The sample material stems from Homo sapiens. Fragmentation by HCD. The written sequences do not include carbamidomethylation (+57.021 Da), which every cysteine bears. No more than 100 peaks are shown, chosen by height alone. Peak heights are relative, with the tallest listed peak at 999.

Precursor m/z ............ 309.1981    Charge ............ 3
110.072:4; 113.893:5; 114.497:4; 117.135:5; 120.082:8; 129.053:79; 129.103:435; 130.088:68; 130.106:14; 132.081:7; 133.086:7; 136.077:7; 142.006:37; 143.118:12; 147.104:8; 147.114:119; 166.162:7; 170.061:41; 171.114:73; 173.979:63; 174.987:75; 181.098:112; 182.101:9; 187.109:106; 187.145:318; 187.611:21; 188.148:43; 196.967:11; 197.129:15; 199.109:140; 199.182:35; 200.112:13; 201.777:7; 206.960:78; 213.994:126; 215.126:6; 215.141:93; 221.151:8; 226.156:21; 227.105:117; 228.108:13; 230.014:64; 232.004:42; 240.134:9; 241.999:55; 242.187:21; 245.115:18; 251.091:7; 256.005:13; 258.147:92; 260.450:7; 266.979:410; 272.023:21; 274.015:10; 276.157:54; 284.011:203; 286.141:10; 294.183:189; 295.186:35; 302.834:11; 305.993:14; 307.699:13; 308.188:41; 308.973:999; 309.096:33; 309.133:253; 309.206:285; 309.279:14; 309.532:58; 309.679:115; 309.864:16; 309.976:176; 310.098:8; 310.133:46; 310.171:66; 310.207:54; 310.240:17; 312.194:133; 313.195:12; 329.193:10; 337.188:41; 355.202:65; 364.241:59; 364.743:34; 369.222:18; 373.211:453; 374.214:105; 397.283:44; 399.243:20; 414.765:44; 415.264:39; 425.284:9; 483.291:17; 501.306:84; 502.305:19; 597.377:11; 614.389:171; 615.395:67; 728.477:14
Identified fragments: y1 (147.114), y2 (276.157), y3 (373.211), y3^2 (187.109), y4 (501.306), y5 (614.389), y6^2 (364.241), y7^2 (414.765), b2 (199.109), b3 (312.194), y1-H2O (129.103), y1-NH3 (130.088), y2-H2O (258.147), y3-H2O (355.202), y4-H2O (483.291), b2-H2O (181.098), b3-H2O (294.183), a2 (171.114), internal TL-CO (187.145), internal TL-H2O (197.129), internal TL (215.141), internal KP (226.156), internal PE (227.105), internal LK (242.187), y1-H2O 13C (130.106), b2-H2O 13C (182.101), y3^2 13C (187.611), internal TL-CO 13C (188.148), b2 13C (200.112), internal PE 13C (228.108), b3-H2O 13C (295.186), b3 13C (313.195), y6^2 13C (364.743), y3 13C (374.214), y7^2 13C (415.264), y4 13C (502.305), y5 13C (615.395)
Proposed peptides:
- PTLLKPEK - confident, 99%
Mods: none | Calculated mass: 924.5644 Da | Explained intensity: 47% | Cleavages seen: 7 of 7 | Protein match: Rho GTPase-activating protein 12 (ARHGAP12, Q8IWW6) | Location: 810-817 | Observed mass: 924.572 Da | Stretches of unproven order: none